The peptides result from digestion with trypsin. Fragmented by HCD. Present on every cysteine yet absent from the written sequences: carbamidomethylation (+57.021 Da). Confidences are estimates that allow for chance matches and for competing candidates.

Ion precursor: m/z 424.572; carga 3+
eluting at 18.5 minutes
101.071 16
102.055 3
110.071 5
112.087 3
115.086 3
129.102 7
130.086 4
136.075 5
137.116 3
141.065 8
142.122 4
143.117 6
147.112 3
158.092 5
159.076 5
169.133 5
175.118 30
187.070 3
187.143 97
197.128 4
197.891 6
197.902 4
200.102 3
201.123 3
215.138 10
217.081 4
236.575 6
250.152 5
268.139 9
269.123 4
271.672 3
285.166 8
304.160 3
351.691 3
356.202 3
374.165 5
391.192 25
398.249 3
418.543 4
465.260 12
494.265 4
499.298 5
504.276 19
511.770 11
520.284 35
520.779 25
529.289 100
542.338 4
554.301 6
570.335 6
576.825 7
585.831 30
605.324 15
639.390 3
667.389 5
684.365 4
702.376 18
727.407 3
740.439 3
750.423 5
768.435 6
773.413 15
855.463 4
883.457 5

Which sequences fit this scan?
TLQRAPTISER
Confidence: 99%

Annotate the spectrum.
101.07 imm Q, 102.06 imm E, 112.09 imm R-NH3, 158.09 y1-NH3, 175.12 y1, 187.14 a2, 197.13 b2-H2O, 201.12 IS internal, 215.14 b2, 217.08 SE internal, 250.15 b4++, 285.17 QR internal, 304.16 y2, 351.69 y6++, 356.20 QRA internal, 374.17 y3-NH3, 391.19 y3, 398.25 LQR internal, 465.26 y8++, 499.30 b4, 504.28 y4, 520.28 y9-H2O++, 520.78 y9-NH3++, 529.29 y9++, 542.34 a5, 570.34 b5, 576.83 y10-H2O++, 585.83 y10++, 605.32 y5, 639.39 a6, 667.39 b6, 684.37 y6-H2O, 702.38 y6, 740.44 a7, 750.42 b7-H2O, 768.44 b7, 773.41 y7

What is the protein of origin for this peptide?
Serine/threonine-protein kinase OSR1 (OXSR1, O95747), residues 304 to 314.

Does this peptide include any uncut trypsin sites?
n = 1; after R4.